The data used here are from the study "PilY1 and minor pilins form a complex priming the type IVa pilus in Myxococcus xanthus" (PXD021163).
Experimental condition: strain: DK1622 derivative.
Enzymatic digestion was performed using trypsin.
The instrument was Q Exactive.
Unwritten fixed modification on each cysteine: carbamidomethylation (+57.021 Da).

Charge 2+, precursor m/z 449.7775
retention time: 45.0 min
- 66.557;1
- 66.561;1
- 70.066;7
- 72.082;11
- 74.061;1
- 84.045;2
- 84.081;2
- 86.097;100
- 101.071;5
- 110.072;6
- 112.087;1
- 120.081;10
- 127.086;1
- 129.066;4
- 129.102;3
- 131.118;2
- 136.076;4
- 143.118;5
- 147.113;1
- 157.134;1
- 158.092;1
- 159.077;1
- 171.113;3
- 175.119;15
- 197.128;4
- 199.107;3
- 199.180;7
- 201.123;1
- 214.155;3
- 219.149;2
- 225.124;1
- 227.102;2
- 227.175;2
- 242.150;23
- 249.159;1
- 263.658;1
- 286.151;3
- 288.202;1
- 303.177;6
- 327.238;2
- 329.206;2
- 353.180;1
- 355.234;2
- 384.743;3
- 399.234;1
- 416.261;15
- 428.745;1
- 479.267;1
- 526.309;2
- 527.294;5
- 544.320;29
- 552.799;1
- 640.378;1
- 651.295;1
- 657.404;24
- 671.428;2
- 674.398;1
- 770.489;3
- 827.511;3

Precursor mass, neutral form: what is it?
Mass (neutral) 897.540 Da, computed as (m/z − 1.00728) × 2.

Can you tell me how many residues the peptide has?
It contains 8 residues.

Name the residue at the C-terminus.
Arginine, symbol R.

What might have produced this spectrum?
{"AGLLQLQR": "high, 99%"}

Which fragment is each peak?
imm(Q-NH3) = 84.045 | imm(L/I) = 86.097 | a2 = 101.071 | imm(R-NH3) = 112.087 | b2 = 129.066 | internal-GL-CO = 143.118 | y1-NH3 = 158.092 | internal-GL = 171.113 | y1 = 175.119 | internal-LL-CO = 199.180 | a3 = 214.155 | internal-LL = 227.175 | b3 = 242.150 | y2-NH3 = 286.151 | y2 = 303.177 | a4 = 327.238 | y5^2 = 329.206 | b4 = 355.234 | y3-NH3 = 399.234 | y3 = 416.261 | y4-H2O = 526.309 | y4-NH3 = 527.294 | y4 = 544.320 | y5-NH3 = 640.378 | y5 = 657.404 | y6 = 770.489 | y7 = 827.511

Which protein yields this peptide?
Cytidylate kinase (cmk, Q1D557), residues 111 to 118.